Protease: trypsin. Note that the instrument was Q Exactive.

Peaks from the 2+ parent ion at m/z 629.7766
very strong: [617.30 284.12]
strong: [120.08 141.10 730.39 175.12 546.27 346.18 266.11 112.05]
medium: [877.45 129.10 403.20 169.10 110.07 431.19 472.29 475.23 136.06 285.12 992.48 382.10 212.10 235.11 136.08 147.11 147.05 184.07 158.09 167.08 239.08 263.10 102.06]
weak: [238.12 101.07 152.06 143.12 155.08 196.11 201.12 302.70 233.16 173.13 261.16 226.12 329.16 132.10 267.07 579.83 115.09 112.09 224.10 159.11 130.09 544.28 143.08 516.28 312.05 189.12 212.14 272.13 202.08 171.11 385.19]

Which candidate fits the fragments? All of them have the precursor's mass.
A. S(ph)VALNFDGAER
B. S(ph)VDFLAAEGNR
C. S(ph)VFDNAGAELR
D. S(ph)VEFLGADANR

Answer: B

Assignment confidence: almost certain, 99%
Interpreted peaks: [(175.12, "y(1)"), (346.18, "y(3)"), (475.23, "y(4)"), (546.27, "y(5)"), (617.30, "y(6)"), (730.39, "y(7)"), (877.45, "y(8)"), (992.48, "y(9)"), (267.07, "b(2)"), (382.10, "b(3)"), (158.09, "y(1)-17"), (272.13, "y(2)-17"), (329.16, "y(3)-17"), (169.10, "b(2)-98"), (284.12, "b(3)-98"), (431.19, "b(4)-98"), (544.28, "b(5)-98"), (239.08, "a(2)"), (115.09, "int AA-28"), (143.08, "int AA"), (235.11, "int DF-28"), (263.10, "int DF"), (102.06, "imm E"), (112.09, "imm R-17"), (120.08, "imm F")]